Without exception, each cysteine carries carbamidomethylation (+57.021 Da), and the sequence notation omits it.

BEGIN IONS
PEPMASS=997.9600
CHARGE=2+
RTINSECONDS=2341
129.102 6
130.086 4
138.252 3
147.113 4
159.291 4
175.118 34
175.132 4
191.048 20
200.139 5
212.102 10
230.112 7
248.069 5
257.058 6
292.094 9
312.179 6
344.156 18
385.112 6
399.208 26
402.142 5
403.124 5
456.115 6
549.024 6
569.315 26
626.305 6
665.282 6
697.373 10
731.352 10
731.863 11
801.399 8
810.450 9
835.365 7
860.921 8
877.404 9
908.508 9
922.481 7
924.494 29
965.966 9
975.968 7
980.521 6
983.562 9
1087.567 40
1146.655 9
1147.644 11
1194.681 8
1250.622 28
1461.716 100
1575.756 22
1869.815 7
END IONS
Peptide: (carb)-M(ox)TQNPNYYNLQGISHR - 99%
Calculated mass: 1993.9065 Da; Precursor mass error: -0.5 ppm; Observed mass: 1993.905 Da; Stretches of unproven order: P5-N6, G12-I13
Ion assignments: y12 (1461.716); y9 (1087.567); y1 (175.118); y8 (924.494); y10 (1250.622); y3 (399.208); y5 (569.315); y13 (1575.756); b1 (191.048); internal TQN (344.156); y12++ (731.352); y6 (697.373); internal NP (212.102); b2 (292.094); y7 (810.450); internal TQ (230.112); y2 (312.179); b3-NH3 (403.124); b3-H2O (402.142)

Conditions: Taxonomy: Homo sapiens. Recorded for this sample: run type: fraction series; strain: HEK293; material: cells; dose: 1 mg peptide; fraction: 06. Digest: trypsin. The fragments were produced by HCD.